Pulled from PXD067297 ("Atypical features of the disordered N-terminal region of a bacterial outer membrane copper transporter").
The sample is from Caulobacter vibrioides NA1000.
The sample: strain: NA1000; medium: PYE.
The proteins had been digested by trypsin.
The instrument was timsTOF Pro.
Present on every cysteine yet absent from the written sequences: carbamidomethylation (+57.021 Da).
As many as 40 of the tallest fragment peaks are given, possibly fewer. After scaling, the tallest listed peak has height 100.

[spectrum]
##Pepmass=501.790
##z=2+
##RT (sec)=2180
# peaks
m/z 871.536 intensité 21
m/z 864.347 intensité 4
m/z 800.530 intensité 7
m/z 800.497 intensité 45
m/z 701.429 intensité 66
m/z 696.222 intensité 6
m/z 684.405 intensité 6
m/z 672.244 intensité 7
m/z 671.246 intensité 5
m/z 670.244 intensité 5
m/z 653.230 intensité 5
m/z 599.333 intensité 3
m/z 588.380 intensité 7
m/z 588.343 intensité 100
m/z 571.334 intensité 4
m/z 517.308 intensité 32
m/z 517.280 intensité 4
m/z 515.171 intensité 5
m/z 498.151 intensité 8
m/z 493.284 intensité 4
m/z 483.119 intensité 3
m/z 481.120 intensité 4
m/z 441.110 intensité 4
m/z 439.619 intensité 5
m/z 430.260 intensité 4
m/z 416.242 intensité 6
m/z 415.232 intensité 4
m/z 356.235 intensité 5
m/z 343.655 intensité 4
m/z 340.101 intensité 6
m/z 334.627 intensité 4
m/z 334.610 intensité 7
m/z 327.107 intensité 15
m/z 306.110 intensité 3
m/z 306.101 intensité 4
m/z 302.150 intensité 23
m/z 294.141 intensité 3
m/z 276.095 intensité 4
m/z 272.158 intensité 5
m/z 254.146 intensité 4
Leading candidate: MAVLASLAAR
Assignment confidence: near certain
Other contenders: -
Theoretical neutral mass: 1001.5692 Da
Explained intensity: 66%
Bonds covered: 5 of 9
From protein: Aspartate carbamoyltransferase catalytic subunit (pyrB, Q9A5K4)
Neutral mass: 1001.565 Da
Explained peaks:
  588.343 y6
  701.429 y7
  800.497 y8
  517.308 y5
  302.150 b3
  871.536 y9
  684.405 y7-NH3
  272.158 LAS internal
  493.284 p-NH3++
  415.232 b4